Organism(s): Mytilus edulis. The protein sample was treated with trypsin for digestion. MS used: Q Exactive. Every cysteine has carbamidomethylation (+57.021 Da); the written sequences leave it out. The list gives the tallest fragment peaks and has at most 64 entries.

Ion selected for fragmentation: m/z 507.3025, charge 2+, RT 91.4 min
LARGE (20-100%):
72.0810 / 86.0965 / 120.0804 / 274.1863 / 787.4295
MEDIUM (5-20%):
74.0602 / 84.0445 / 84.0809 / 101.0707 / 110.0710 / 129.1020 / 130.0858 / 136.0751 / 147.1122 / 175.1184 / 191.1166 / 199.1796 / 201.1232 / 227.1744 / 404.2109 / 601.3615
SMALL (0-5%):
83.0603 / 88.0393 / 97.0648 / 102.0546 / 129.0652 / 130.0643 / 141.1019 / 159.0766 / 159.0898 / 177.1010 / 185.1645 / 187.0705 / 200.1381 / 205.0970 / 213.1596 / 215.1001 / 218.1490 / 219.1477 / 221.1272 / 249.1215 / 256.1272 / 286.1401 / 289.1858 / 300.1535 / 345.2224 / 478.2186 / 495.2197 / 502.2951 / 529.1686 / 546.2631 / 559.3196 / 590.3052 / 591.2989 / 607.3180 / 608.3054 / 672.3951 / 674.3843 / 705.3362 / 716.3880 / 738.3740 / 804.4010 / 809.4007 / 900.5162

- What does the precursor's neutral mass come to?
  The m/z less the proton mass (1.00728), all multiplied by 2, is 1012.590 Da.

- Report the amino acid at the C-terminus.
  Arginine, R.

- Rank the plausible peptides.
  IIADVLDVR
Probability: 99%

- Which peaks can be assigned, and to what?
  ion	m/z
imm. V	72.0810
imm. L/I	86.0965
imm. D	88.0393
int. AD-CO	159.0766
y1	175.1184
int. VL-CO	185.1645
int. AD	187.0705
a2	199.1796
int. VL	213.1596
int. DV	215.1001
b2	227.1744
y2	274.1863
int. ADV	286.1401
int. IAD	300.1535
y4	502.2951
y5	601.3615
y6	716.3880
y7	787.4295
y8	900.5162

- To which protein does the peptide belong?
  Uncharacterized protein KIAA0930 homolog (MEDL_28690, A0A8S3S9J9), residues 413 to 421.

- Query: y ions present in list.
  y1, y2, y4, y5, y6, y7 and y8.